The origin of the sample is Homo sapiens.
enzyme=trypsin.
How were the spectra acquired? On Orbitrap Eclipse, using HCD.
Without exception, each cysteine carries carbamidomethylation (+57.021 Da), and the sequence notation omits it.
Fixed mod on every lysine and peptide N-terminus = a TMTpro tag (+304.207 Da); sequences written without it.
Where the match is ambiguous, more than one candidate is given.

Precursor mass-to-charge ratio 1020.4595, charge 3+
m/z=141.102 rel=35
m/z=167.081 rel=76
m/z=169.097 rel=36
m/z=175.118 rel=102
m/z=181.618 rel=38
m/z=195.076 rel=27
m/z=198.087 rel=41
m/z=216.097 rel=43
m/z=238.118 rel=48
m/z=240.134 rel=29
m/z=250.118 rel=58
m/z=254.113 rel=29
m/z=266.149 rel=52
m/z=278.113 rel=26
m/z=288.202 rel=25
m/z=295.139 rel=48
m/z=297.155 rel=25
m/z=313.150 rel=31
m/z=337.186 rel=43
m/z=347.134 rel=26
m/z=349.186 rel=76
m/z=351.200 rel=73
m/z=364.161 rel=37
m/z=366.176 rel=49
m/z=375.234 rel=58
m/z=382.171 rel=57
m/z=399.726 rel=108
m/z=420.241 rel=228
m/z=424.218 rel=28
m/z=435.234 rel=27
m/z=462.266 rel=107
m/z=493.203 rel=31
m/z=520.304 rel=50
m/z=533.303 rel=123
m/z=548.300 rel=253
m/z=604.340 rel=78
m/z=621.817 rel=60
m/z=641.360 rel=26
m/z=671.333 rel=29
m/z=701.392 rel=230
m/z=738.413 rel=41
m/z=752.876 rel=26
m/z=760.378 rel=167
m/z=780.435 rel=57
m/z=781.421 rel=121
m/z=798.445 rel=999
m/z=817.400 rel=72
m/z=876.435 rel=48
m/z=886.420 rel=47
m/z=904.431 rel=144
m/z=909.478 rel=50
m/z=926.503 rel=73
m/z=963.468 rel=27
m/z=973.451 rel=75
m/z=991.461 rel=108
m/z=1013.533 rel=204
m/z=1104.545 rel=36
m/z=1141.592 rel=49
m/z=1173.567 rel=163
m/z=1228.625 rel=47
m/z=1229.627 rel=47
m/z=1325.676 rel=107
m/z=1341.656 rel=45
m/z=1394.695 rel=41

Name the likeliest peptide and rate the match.
DQPDGSSLS[+79.9663]PAQS[+79.9663]PSQSQPPAASSLR
Certainty: 0.99

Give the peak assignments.
internal PA-CO at 141.102, internal PA at 169.097, y1 at 175.118, internal SQ-H2O at 198.087, internal SQ at 216.097, internal PAA at 240.134, internal PPA at 266.149, y2 at 288.202, internal PSQ-H2O at 295.139, internal PAQ at 297.155, internal PSQ at 313.150, internal PPAA at 337.186, y7^2 at 351.200, y3 at 375.234, y8^2 at 399.726, b1 at 420.241, internal PPAAS at 424.218, y4 at 462.266, a2 at 520.304, y5 at 533.303, b2 at 548.300, y6 at 604.340, y7 at 701.392, b4 at 760.378, y8-H2O at 780.435, y8-NH3 at 781.421, y8 at 798.445, b5 at 817.400, a6 at 876.435, b6-H2O at 886.420, b6 at 904.431, y9-NH3 at 909.478, y9 at 926.503, a7 at 963.468, b7-H2O at 973.451, b7 at 991.461, y10 at 1013.533, b8 at 1104.545, y11 at 1141.592, b9-H3PO4 at 1173.567, y12 at 1228.625, y12 iso1 at 1229.627, y13 at 1325.676, b11-H3PO4 at 1341.656, y14-H3PO4 at 1394.695

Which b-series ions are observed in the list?
b1, b2, b4, b5, b6, b7 and b8.

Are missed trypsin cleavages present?
No site was missed.